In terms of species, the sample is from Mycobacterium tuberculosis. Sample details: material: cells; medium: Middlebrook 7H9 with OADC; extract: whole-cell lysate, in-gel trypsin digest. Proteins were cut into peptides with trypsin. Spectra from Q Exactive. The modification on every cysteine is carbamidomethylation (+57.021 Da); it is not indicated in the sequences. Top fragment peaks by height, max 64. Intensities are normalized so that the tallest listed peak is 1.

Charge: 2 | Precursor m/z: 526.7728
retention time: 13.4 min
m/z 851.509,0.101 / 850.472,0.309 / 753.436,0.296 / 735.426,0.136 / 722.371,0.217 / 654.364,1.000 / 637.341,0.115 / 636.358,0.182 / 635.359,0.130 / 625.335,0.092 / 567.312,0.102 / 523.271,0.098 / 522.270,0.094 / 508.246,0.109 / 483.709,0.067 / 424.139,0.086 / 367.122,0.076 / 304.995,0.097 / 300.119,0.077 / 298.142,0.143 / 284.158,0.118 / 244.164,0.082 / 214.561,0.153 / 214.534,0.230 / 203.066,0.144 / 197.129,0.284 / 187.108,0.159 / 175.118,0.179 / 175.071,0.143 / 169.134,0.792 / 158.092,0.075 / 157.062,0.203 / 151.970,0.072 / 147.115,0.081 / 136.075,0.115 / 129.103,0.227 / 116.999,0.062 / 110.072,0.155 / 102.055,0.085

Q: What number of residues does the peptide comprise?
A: 9 residues in total.

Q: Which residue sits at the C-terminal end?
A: Lysine, written K.

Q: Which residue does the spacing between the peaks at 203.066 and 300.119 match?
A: The match is proline (P): gap 97.053, residue mass 97.053.

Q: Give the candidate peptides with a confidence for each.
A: SDPVSYTRK (near certain, 98%)

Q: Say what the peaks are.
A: 129.103 y1-H2O | 136.075 immonium Y | 147.115 y1 | 175.071 a2 | 203.066 b2 | 300.119 b3 | 636.358 y5-H2O | 637.341 y5-NH3 | 654.364 y5 | 735.426 y6-H2O | 753.436 y6 | 850.472 y7

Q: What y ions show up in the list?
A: y1, y5, y6 and y7.